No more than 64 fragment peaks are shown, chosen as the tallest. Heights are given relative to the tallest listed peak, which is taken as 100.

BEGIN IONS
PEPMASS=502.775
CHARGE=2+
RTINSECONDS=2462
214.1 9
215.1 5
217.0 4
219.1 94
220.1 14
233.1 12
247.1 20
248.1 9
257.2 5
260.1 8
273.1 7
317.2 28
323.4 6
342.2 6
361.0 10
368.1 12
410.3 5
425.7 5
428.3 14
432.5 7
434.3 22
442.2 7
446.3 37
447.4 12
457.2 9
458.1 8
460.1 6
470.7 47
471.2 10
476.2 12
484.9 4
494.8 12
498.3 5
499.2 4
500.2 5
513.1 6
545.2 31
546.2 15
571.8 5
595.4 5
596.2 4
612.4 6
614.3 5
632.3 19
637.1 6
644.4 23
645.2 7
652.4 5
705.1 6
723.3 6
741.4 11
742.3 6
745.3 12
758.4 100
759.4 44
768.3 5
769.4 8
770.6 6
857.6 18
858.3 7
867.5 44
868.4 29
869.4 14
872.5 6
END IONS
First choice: M[+15.9949]VNVVEGLK 99%
Monoisotopic mass: 1003.5372 Da | Matched intensity: 51% | Bonds covered: 7 of 8 | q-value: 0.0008
Ions assigned: y(2)+ = 260.1 | y(3)+ = 317.2 | y(4)+ = 446.3 | y(5)+ = 545.2 | y(5)++ = 273.1 | y(6)+ = 644.4 | y(7)+ = 758.4 | y(8)+ = 857.6 | b(2)+ = 247.1 | b(3)+ = 361.0 | b(4)+ = 460.1 | b(7)+ = 745.3 | y(7)-NH3+ = 741.4 | b(4)-H2O+ = 442.2 | a(2)+ = 219.1 | y(4)+ iso1 = 447.4 | y(7)-NH3+ iso1 = 742.3 | y(7)+ iso1 = 759.4

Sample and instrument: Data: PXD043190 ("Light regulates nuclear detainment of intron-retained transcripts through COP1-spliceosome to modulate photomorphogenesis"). Taxonomy: Arabidopsis thaliana. Sample conditions: genotype: DCS6 overexpression (YFP tag); treatment: immunoprecipitation bait DCS6 (YFP tag). The digest was prepared with trypsin. These are HCD spectra acquired on Orbitrap Fusion. Fragment tolerance: 0.5 m/z.